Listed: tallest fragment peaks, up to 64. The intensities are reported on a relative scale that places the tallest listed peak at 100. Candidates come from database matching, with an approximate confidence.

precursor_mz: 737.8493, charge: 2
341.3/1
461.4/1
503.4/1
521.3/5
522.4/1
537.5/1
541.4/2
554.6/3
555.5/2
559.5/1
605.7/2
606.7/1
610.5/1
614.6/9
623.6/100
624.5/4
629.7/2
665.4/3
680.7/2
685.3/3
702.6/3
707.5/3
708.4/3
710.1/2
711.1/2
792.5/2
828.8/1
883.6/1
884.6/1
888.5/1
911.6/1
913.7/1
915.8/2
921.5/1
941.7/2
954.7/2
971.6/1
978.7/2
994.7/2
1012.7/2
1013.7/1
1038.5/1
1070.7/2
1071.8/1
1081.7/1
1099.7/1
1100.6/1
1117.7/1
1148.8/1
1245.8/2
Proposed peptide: [Carbamidomethyl]-GDPGLGERDWTSK
Confidence: likely, 70%
Could also be: GD[Carbamidomethyl]PGLGERDWTSK [long shot, 5%]
Same sequence; the site is what is uncertain.
Fragment assignments (best match): 521.3 -> y4; 792.5 -> y6; 978.7 -> y8; 623.6 -> y11(2+); 554.6 -> b6; 954.7 -> b9; 614.6 -> y11-H2O(2+); 665.4 -> b7-H2O; 522.4 -> y4 iso1

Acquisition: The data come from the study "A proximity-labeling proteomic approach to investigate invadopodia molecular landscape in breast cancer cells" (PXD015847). The sample derives from Homo sapiens. Experimental condition: strain: MDA-MB-231; material: cells; extract: avidin pulldown of biotinylated proteins. Cleavage enzyme: trypsin. The instrument used was LTQ Orbitrap Velos. Expect fragment mass errors of up to 0.5 m/z.